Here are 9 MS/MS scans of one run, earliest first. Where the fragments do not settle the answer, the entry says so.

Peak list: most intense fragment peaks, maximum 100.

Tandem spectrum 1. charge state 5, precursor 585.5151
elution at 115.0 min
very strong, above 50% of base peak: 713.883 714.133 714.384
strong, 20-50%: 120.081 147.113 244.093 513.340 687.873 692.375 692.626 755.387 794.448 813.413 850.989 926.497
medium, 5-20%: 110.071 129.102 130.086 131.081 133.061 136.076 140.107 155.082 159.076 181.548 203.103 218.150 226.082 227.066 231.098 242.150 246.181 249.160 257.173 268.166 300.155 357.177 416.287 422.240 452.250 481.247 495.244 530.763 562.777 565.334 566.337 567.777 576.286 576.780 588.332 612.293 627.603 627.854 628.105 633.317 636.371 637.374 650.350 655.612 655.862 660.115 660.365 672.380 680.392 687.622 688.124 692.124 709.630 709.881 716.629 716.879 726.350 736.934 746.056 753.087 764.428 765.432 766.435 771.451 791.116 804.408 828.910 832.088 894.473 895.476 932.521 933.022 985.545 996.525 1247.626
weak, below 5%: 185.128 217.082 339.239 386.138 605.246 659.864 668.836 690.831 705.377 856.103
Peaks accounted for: 110.071 = imm H, 120.081 = imm F, 129.102 = y1-H2O+, 130.086 = y1-NH3+, 131.081 = a2+, 136.076 = imm Y, 147.113 = y1+, 159.076 = b2+, 246.181 = y2+, 257.173 = y5++, 268.166 = internal PGL, 416.287 = y4+, 513.340 = y5+, 530.763 = b9++, 588.332 = y10++, 612.293 = b10++, 668.836 = b11++, 680.392 = y11++, 726.350 = b12++, 736.934 = y12++, 753.087 = y18+++, 755.387 = b18+++, 794.448 = y13++, 804.408 = b19+++, 850.989 = y14++, 932.521 = y15++, 933.022 = y15++ isotope
Top hit: ASEEHLKQHYIDLK[Propionyl]DRPFFPGLVK
Certainty: good
Molecular formula: C136H207N35O37

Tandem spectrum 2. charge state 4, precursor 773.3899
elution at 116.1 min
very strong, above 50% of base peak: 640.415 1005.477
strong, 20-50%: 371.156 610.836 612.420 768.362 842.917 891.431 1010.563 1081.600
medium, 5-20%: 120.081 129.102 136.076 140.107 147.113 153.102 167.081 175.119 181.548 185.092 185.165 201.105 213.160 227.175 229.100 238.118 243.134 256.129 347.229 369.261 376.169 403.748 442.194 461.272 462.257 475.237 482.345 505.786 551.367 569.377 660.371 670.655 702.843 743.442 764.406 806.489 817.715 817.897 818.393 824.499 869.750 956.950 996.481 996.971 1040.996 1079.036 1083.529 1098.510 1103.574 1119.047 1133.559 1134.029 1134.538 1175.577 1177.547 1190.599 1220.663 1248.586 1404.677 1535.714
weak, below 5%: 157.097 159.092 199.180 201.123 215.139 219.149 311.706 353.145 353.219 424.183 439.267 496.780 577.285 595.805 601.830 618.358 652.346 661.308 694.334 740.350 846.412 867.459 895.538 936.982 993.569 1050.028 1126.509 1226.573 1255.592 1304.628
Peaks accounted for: 120.081 = b2-NH3++, 129.102 = y1-H2O+, 136.076 = imm Y, 147.113 = y1+, 157.097 = internal GV, 167.081 = internal PS-H2O, 185.092 = internal PS, 185.165 = internal VI-CO, 199.180 = internal II-CO, 201.105 = internal PM-CO, 201.123 = internal IS, 213.160 = internal VI, 227.175 = internal II, 229.100 = internal PM, 238.118 = internal SAP-H2O, 256.129 = internal SAP, 311.706 = b6-H2O++, 347.229 = y3+, 369.261 = b3+, 371.156 = internal PSAD, 376.169 = internal PMF, 403.748 = b8-H2O++, 439.267 = b9-H2O++, 442.194 = internal PSADA, 462.257 = y4+, 475.237 = internal PMFV, 482.345 = b4+, 496.780 = b10-H2O++, 505.786 = b10++, 551.367 = b5-H2O+, 569.377 = b5+, 577.285 = y5+, 612.420 = a6+, 640.415 = b6+, 670.655 = y17+++, 694.334 = y18+++, 702.843 = y12++, 740.350 = y6+, 768.362 = y13++, 806.489 = b8-H2O+, 817.715 = y22+++, 817.897 = y14++, 818.393 = y14++ isotope, 824.499 = b8+, 891.431 = y15++, 895.538 = b9+, 956.950 = y16++, 996.481 = y17-H2O++, 996.971 = y17-NH3++, 1005.477 = y17++, 1010.563 = b10+, 1040.996 = y18++, 1081.600 = b11+, 1098.510 = y19++, 1134.029 = y20++, 1134.538 = y9+, 1177.547 = y21++, 1248.586 = y10+, 1404.677 = y12+, 1535.714 = y13+
Top hit: RVIISAPSADAPMFVMGVNHEKYDN[Deamidated]SLK
Certainty: fair
Runners-up: RVIISAPSADAPMFVMGVN[Deamidated]HEKYDNSLK, speculative
Source protein: Glyceraldehyde-3-phosphate dehydrogenase (GAPDH, P04406)

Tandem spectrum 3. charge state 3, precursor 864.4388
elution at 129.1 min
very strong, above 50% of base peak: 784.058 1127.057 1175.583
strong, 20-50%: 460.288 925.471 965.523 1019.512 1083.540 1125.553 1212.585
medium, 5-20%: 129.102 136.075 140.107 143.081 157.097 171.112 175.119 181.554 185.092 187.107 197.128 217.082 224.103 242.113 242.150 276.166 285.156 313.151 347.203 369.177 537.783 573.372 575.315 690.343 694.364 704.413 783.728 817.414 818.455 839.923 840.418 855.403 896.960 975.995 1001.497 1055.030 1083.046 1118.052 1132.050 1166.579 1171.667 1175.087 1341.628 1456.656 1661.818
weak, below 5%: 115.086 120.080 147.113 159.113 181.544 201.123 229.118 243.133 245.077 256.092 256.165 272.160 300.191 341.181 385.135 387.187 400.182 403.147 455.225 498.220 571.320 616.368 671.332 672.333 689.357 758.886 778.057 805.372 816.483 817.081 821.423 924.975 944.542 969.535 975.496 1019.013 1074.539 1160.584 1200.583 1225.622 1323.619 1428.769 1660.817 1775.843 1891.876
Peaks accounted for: 115.086 = a2+, 136.075 = imm Y, 143.081 = b2+, 157.097 = internal PS-CO, 171.112 = internal AV, 175.119 = y1+, 185.092 = internal PS, 197.128 = internal VP, 224.103 = internal PSG-H2O, 242.113 = internal PSG, 242.150 = b3+, 243.133 = internal LE, 272.160 = internal TGI, 276.166 = y2+, 313.151 = internal PSGA, 341.181 = internal VPSG, 400.182 = internal PSGAS, 537.783 = y8++, 694.364 = y11++, 758.886 = y12++, 784.058 = y21+++, 805.372 = y6+, 817.081 = y22+++, 817.414 = y22+++ isotope, 840.418 = y13++, 896.960 = y14++, 925.471 = y15++, 975.995 = y16++, 1019.512 = y17++, 1055.030 = y18++, 1074.539 = y19-H2O++, 1083.540 = y19++, 1118.052 = y20-H2O++, 1127.057 = y20++, 1166.579 = y21-H2O++, 1175.583 = y21++, 1200.583 = b23-NH3++, 1661.818 = y13-H2O+
Top hit: AAVPSGASTGIYEALELRDNDK[Carbamidomethyl]TR
Certainty: tentative
Runners-up: AAVPSGASTGIYEALELRDND[Carbamidomethyl]KTR, speculative

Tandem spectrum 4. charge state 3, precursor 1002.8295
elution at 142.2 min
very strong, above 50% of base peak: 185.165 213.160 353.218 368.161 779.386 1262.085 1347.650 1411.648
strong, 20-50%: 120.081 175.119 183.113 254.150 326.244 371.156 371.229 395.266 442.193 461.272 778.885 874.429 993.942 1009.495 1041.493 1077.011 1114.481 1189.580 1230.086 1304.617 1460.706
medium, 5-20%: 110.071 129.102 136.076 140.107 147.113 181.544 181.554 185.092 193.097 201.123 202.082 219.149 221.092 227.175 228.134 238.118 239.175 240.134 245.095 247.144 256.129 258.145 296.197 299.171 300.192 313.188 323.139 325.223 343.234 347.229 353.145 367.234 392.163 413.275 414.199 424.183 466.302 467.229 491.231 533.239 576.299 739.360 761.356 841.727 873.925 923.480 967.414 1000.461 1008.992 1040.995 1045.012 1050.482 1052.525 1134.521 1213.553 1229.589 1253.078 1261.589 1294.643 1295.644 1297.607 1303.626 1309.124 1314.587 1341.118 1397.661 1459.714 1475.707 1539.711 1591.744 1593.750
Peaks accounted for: 110.071 = imm H, 120.081 = imm F, 129.102 = y1-H2O+, 136.076 = imm Y, 147.113 = y1+, 185.165 = a2+, 213.160 = b2+, 238.118 = internal SAP-H2O, 256.129 = internal SAP, 326.244 = b3+, 347.229 = y3+, 371.156 = internal PSAD, 392.163 = internal PM[Oxidation]F, 395.266 = b4-H2O+, 413.275 = b4+, 442.193 = internal PSADA, 461.272 = y4+, 466.302 = b5-H2O+, 491.231 = internal PM[Oxidation]FV, 576.299 = y5+, 739.360 = y6+, 1009.495 = y17-CH4SO++, 1041.493 = y17++, 1045.012 = y18-CH4SO++, 1077.011 = y18++, 1134.521 = y19++, 1213.553 = y21++, 1230.086 = y22-CH4SO++, 1253.078 = y22-H2O++, 1262.085 = y22++, 1297.607 = y23++, 1304.617 = y10+, 1309.124 = y24-CH4SO++, 1341.118 = y24++, 1397.661 = y25++, 1460.706 = y12+, 1591.744 = y13+
Top hit: VIISAPSADAPM[Oxidation]FVMGVNHEK[Carbamidomethyl]YDNSLK
Certainty: tentative
Runners-up: VIISAPSADAPM[Oxidation]FVMGVNH[Carbamidomethyl]EKYDNSLK, speculative; VIISAPSADAPM[Oxidation]FVMGVNHE[Carbamidomethyl]KYDNSLK, speculative

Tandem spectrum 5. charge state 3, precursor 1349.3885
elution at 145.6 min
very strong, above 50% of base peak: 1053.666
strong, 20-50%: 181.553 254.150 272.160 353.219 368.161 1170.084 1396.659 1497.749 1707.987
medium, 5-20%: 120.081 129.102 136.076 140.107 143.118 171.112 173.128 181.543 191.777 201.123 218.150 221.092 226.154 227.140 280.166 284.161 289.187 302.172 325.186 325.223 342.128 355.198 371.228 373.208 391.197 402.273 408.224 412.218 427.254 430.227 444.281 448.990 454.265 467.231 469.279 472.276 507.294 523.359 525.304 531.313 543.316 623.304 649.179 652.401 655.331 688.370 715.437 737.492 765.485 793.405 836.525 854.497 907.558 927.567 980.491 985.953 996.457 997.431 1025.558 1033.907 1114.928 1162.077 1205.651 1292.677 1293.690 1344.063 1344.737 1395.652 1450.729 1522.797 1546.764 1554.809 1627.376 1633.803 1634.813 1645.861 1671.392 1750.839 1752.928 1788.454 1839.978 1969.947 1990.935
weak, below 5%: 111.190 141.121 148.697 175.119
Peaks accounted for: 129.102 = y1-H2O+, 136.076 = imm Y, 143.118 = a2+, 171.112 = b2+, 201.123 = y2-NH3+, 218.150 = y2+, 254.150 = b3-H2O+, 272.160 = b3+, 284.161 = internal TVT-H2O, 289.187 = y3+, 302.172 = internal TVT, 342.128 = internal PED, 353.219 = b4-H2O+, 355.198 = internal KPE, 371.228 = b4+, 373.208 = internal TVTA, 402.273 = y4+, 427.254 = internal IK[Propionyl]E, 444.281 = a5+, 454.265 = b5-H2O+, 472.276 = b5+, 523.359 = internal PKIK[Propionyl], 525.304 = b6-H2O+, 531.313 = y5+, 543.316 = b6+, 652.401 = internal PKIK[Propionyl]E, 655.331 = internal PSLLED, 688.370 = b7-H2O+, 715.437 = y6+, 765.485 = internal PKIK[Propionyl]EI, 793.405 = b8+, 854.497 = y15++, 1053.666 = y9+, 1170.084 = b22++, 1292.677 = y35+++, 1627.376 = y29++, 1707.987 = y15+
Top hit: GITVTAYSPLGSPDRPWAKPEDPSLLEDPKIK[Propionyl]EIAAK
Certainty: speculative

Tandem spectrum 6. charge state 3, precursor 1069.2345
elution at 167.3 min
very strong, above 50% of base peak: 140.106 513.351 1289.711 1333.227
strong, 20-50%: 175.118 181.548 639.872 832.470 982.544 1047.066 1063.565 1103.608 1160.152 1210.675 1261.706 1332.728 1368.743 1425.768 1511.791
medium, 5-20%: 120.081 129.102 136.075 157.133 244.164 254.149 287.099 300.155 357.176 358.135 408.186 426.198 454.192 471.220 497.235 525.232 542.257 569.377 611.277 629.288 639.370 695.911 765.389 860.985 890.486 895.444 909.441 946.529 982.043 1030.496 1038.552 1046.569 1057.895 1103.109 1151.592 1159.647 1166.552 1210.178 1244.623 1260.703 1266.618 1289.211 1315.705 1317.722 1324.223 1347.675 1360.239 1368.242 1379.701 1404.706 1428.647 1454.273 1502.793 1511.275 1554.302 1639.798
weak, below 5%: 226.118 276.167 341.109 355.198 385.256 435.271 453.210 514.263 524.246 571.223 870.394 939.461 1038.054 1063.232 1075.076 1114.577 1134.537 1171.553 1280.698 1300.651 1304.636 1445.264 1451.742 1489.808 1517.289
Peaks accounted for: 157.133 = a1+, 175.118 = y1+, 287.099 = internal DGN, 300.155 = b2+, 357.176 = b3+, 358.135 = internal DGNA, 385.256 = y3+, 453.210 = b4-H2O+, 454.192 = b4-NH3+, 471.220 = b4+, 513.351 = y4+, 514.263 = a5+, 524.246 = b5-H2O+, 525.232 = b5-NH3+, 542.257 = b5+, 611.277 = b6-H2O+, 629.288 = b6+, 639.370 = y11++, 695.911 = y12++, 832.470 = y14++, 870.394 = b9-H2O+, 946.529 = y16++, 982.043 = y17++, 1038.054 = y18-NH3++, 1038.552 = y18-NH3++ isotope, 1046.569 = y18++, 1063.232 = prec-H2O+++, 1063.565 = prec-NH3+++, 1103.109 = y19++, 1114.577 = b11+, 1159.647 = y20++, 1210.178 = y21++, 1260.703 = y22++, 1280.698 = y23-NH3++, 1289.211 = y23++, 1324.223 = y24-NH3++, 1332.728 = y24++, 1368.242 = y25++, 1445.264 = y27-NH3++, 1502.793 = y28-NH3++, 1511.275 = y28++
Top hit: K[Propionyl]DGNASGTTLLEALDC[Carbamidomethyl]ILPPTRPTDKPLR
Certainty: good
Molecular formula: C138H233N39O46S

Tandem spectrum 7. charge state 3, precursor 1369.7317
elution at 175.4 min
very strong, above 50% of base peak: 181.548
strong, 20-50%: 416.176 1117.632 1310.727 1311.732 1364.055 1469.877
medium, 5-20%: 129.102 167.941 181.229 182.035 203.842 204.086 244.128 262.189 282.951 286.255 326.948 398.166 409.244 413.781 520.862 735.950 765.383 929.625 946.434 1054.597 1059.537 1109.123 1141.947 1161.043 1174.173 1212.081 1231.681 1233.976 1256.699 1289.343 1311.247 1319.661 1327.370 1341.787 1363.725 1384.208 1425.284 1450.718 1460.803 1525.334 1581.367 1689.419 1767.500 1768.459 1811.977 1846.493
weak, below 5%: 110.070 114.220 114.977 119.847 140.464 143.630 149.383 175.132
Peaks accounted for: 129.102 = y1-H2O+, 244.128 = b2+, 398.166 = b4-H2O+, 409.244 = y3+, 416.176 = b4+, 946.434 = b10+, 1059.537 = b11+, 1109.123 = y19-NH3++, 1117.632 = y19++, 1174.173 = y20++, 1310.727 = y22++, 1319.661 = b25++, 1341.787 = y11+, 1363.725 = prec-H2O+++, 1364.055 = prec-NH3+++, 1469.877 = y12+, 1581.367 = y27++, 1846.493 = y33++
Top hit: KDGN[Deamidated]ASGTTLLEALDC[Carbamidomethyl]ILPPTRPTDKPLRLPLQDVYK
Certainty: good
Molecular formula: C181H300N48O58S

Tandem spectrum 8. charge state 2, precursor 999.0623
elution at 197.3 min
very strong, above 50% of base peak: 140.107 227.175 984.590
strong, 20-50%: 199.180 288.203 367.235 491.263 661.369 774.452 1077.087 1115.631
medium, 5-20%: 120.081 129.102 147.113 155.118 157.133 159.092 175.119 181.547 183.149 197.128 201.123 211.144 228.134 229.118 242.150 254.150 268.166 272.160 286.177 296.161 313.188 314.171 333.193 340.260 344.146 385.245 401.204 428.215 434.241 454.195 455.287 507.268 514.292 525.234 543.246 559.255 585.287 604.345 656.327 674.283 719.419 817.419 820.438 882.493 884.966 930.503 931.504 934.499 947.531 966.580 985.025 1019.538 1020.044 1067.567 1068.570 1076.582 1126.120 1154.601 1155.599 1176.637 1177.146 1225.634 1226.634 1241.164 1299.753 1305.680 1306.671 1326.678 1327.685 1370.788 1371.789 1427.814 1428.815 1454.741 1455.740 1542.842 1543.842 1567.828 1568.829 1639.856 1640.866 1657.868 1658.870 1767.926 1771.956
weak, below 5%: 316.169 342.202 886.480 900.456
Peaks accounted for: 129.102 = y1-H2O+, 147.113 = y1+, 159.092 = imm W, 199.180 = a2+, 227.175 = b2+, 228.134 = internal GLG, 254.150 = internal LGT-H2O, 272.160 = internal LGT, 316.169 = y2-NH3+, 333.193 = y2+, 340.260 = b3+, 434.241 = y3+, 491.263 = y4+, 604.345 = y5+, 661.369 = y6+, 774.452 = y7+, 820.438 = y15-H2O++, 966.580 = y9-H2O+, 984.590 = y9+, 1115.631 = y10+, 1543.842 = y14+, 1639.856 = y15-H2O+, 1640.866 = y15-H2O+ isotope, 1657.868 = y15+, 1658.870 = y15+ isotope
Top hit: LLLNNGAK[Carboxymethyl]MPILGLGTWK
Certainty: tentative

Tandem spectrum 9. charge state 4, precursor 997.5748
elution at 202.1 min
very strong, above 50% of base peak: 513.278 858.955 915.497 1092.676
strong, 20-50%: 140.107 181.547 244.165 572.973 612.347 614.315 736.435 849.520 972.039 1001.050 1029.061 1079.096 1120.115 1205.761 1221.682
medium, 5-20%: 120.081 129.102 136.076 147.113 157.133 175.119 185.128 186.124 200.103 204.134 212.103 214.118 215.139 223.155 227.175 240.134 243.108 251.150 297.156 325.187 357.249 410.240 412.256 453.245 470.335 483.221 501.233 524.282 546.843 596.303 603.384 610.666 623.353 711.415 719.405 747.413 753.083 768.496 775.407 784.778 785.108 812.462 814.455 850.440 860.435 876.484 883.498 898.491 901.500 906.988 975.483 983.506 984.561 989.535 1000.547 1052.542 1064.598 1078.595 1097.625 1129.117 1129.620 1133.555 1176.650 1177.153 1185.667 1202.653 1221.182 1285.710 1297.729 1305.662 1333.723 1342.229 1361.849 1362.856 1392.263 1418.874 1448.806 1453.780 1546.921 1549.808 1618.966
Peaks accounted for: 129.102 = y1-H2O+, 147.113 = y1+, 157.133 = internal LA-CO, 185.128 = internal LA, 200.103 = internal AQ, 212.103 = internal PN, 214.118 = internal GGV, 215.139 = internal TI, 223.155 = a2+, 227.175 = internal LL, 243.108 = internal QGG, 244.165 = y2+, 251.150 = b2+, 325.187 = internal LPN, 357.249 = y3+, 412.256 = internal LNK[Propionyl], 453.245 = internal PNIQ, 470.335 = y4+, 524.282 = internal PNIQA, 546.843 = y10++, 572.973 = b14+++, 603.384 = y11++, 610.666 = b15+++, 623.353 = internal PNIQAV, 719.405 = b19+++, 753.083 = b20+++, 768.496 = y7+, 814.455 = b22+++, 850.440 = b14-NH3++, 858.955 = b14++, 906.988 = b15-NH3++, 915.497 = b15++, 972.039 = b16++, 1000.547 = b17++, 1001.050 = b17++ isotope, 1029.061 = b18++, 1078.595 = b19++, 1079.096 = b19++ isotope, 1092.676 = y10+, 1120.115 = b20-H2O++, 1129.117 = b20++, 1129.620 = b20++ isotope, 1176.650 = b21-H2O++, 1177.153 = b21-NH3++, 1185.667 = b21++, 1205.761 = y11+, 1221.182 = b22++, 1221.682 = b22++ isotope, 1305.662 = b11+, 1333.723 = b25-NH3++, 1342.229 = b25++, 1361.849 = y13+, 1362.856 = y13+ isotope, 1418.874 = y14+, 1546.921 = y15+
Top hit: HLQLAVRNDEELNK[Propionyl]LLGGVTIAQGGVLPNIQAVLLPK
Certainty: good
Molecular formula: C179H304N50O52 | Source protein: Histone H2A type 2-B (H2AC21, Q8IUE6)

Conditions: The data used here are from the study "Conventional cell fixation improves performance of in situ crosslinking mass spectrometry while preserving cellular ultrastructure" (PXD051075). Organisms in this study: Escherichia coli and Homo sapiens. Sample details: strain: A549; material: cells; treatment: no fixation; dose: 1 mM labeling reagent; time: 30 min labeling; medium: Ham's F-12K with 10% FBS. Digestion: trypsin. Instrument used: Orbitrap Eclipse. Fragmentation used: HCD.